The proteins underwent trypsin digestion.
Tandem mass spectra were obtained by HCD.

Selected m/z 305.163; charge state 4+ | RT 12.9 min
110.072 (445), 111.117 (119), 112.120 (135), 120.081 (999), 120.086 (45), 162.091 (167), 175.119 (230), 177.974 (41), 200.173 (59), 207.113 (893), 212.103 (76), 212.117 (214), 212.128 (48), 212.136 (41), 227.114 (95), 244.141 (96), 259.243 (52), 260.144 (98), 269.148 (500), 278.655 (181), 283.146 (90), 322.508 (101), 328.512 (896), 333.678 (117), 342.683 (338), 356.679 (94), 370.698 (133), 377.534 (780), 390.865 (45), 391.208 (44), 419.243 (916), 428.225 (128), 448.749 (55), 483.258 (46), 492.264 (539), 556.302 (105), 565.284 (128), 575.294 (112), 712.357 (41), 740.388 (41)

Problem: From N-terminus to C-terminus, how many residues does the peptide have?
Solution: Residues: 10.

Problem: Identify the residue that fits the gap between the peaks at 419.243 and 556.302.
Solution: Difference 137.059, in line with histidine (H) (residue mass 137.059).

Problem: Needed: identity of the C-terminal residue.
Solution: Arginine (R).

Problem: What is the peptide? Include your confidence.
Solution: SFSRPSHLMR
Match confidence: near certain, 99%

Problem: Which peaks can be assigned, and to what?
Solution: 110.072 Imm-H, 120.081 Imm-F, 175.119 y(1)+, 207.113 a(2)+, 244.141 internal SR, 278.655 y(4)++, 328.512 y(8)+++, 370.698 y(6)++, 377.534 y(9)+++, 391.208 internal FSR, 419.243 y(3)+, 428.225 internal SRPS, 448.749 y(7)++, 483.258 y(8)-H2O++, 492.264 y(8)++, 556.302 y(4)+, 575.294 b(5)+, 740.388 y(6)+

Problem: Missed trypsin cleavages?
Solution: No missed cleavages.